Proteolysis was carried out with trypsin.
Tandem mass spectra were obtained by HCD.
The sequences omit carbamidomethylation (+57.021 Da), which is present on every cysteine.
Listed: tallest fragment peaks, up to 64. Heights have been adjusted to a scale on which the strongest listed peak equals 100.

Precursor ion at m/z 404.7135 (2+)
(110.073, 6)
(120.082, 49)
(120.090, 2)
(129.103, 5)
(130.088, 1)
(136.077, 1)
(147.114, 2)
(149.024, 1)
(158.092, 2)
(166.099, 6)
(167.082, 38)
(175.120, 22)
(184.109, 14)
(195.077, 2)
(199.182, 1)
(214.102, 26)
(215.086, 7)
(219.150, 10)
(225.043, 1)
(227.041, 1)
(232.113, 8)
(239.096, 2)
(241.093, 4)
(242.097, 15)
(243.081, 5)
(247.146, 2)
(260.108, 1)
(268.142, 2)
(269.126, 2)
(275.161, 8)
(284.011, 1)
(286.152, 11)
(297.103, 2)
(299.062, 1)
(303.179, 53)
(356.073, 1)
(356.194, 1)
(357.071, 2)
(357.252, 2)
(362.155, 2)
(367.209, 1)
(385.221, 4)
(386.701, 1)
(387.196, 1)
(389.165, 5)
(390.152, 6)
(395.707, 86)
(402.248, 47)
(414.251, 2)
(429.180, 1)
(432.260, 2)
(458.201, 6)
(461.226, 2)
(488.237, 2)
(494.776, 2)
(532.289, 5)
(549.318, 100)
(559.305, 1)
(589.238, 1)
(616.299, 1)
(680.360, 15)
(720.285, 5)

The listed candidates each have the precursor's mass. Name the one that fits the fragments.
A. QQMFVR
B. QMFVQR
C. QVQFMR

It's B: QMFVQR. Matches among the b and y ions: 2 for A, 7 for B and 3 for C.

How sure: almost certain, 99%
Ion assignments: y(1) at 175.120; y(2) at 303.179; y(3) at 402.248; y(4) at 549.318; y(4)^2+ at 275.161; y(5) at 680.360; b(2) at 260.108; y(1)-17 at 158.092; y(2)-17 at 286.152; y(3)-17 at 385.221; y(4)-17 at 532.289; b(2)-18 at 242.097; b(2)-17 at 243.081; b(3)-18 at 389.165; b(3)-17 at 390.152; b(4)-18 at 488.237; b(5)-18 at 616.299; a(2) at 232.113; prec-18^2+ at 395.707; FV-28 internal at 219.150; FV internal at 247.146; immonium F at 120.082